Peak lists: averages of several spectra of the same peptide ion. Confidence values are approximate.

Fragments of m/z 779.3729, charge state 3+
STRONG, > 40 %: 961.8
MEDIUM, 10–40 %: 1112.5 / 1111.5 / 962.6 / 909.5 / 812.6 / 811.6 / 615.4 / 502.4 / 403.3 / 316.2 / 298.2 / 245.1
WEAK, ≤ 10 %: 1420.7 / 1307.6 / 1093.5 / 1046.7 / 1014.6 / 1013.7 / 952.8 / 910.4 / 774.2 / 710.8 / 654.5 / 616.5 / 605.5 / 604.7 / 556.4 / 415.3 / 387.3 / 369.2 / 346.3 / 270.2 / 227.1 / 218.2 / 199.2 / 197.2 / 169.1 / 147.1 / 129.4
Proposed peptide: EDAVPYDRDFDSDPVLVGGAAK 0.99
Elemental formula: C102H154N26O37
Share of listed intensity explained: 62%
Interpreted peaks: 147.1 (y1) | 218.2 (y2) | 227.1 (b2-H2O) | 245.1 (b2) | 298.2 (b3-H2O) | 316.2 (b3) | 346.3 (y4) | 387.3 (a4) | 403.3 (y5) | 415.3 (b4) | 502.4 (y6) | 615.4 (y7) | 616.5 (y7 isotope) | 774.2 (y15++) | 811.6 (y9) | 812.6 (y9 isotope) | 952.8 (y18-H2O++) | 961.8 (y18++) | 1013.7 (y11) | 1046.7 (y20++)

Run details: Species of origin: Zea mays. Fragmentation was done with HCD. The fragment scans are low resolution (about ±0.5 m/z).